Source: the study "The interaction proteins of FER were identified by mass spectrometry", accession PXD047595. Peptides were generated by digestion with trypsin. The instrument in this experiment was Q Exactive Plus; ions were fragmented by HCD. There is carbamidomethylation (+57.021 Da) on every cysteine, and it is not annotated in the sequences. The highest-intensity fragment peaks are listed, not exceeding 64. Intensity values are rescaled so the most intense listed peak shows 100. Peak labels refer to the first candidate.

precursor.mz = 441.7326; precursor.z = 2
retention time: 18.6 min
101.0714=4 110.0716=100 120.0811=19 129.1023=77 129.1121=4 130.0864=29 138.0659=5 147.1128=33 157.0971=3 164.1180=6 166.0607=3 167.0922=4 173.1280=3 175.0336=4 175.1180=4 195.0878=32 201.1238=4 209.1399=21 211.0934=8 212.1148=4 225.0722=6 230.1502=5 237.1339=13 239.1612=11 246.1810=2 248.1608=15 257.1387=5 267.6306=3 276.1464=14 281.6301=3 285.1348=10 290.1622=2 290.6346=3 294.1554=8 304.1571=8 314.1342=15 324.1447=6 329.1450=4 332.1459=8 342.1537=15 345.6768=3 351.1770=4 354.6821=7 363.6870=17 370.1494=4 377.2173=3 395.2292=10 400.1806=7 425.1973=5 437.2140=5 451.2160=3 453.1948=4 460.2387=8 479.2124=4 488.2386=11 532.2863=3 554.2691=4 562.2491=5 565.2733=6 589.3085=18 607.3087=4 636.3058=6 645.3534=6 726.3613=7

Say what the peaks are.
147.1128 (y1 +K), 248.1608 (y2 +T), 395.2292 (y3 +F), 532.2863 (y4 +H), 589.3085 (y5 +G), 726.3613 (y6 +H), 363.6870 (y6 2+), 157.0971 (b2 +GV), 294.1554 (b3 +H), 351.1770 (b4 +G), 488.2386 (b5 +H), 130.0864 (y1-NH3), 230.1502 (y2-H2O), 377.2173 (y3-H2O), 354.6821 (y6-H2O 2+), 276.1464 (b3-H2O), 129.1023 (a2), 460.2387 (a5), 167.0922 (int(HG-CO)), 195.0878 (int(HG)), 209.1399 (int(VH-CO)), 237.1339 (int(VH)), 257.1387 (int(HF-CO)), 285.1348 (int(HF)), 332.1459 (int(HGH)), 342.1537 (int(GHF)), 479.2124 (int(HGHF)), 110.0716 (imm H), 120.0811 (imm F)

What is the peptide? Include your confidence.
GVHGHFTK (confidence 0.99)

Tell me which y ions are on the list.
y1, y2, y3, y4, y5 and y6.

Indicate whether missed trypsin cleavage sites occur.
None were missed.